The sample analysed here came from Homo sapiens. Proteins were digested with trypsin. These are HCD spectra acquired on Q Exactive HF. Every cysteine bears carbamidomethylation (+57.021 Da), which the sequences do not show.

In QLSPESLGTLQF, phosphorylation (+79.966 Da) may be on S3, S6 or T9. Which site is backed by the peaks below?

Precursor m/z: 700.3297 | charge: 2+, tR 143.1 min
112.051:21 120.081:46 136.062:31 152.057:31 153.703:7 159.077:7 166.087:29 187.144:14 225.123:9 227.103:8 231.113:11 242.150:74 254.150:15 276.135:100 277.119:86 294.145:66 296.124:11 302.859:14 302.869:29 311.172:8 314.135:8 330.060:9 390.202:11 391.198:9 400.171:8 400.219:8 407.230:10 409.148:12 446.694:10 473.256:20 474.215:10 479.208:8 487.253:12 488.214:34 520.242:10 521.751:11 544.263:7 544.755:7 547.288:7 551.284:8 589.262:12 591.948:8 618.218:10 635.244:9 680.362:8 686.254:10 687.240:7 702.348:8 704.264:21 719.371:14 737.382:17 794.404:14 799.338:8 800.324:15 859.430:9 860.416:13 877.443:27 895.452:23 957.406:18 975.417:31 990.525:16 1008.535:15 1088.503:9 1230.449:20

Looking at b3 at 409.148 and b5 at 635.244, the match is with S3, not with S6. The ion evidence from b3 at 409.148 and b5 at 635.244 matches a modified S3 and not a modification on T9. site: S3 | peptide: QLS(+79.97)PESLGTLQF.

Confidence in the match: 99%
Fragment matches: {"166.087": "y1", "294.145": "y2", "407.230": "y3", "242.150": "b2", "409.148": "b3", "635.244": "b5", "276.135": "y2-H2O", "277.119": "y2-NH3", "390.202": "y3-NH3", "547.288": "y5-H2O", "225.123": "b2-NH3", "311.172": "b3-H3PO4", "618.218": "b5-NH3", "704.264": "b6-H2O", "737.382": "b7-H3PO4", "794.404": "b8-H3PO4", "895.452": "b9-H3PO4", "975.417": "b9-H2O", "1008.535": "b10-H3PO4", "1088.503": "b10-H2O", "159.077": "internal GT", "227.103": "internal PE", "296.124": "internal PES-H2O", "314.135": "internal PES", "400.219": "internal GTLQ", "120.081": "immonium F"}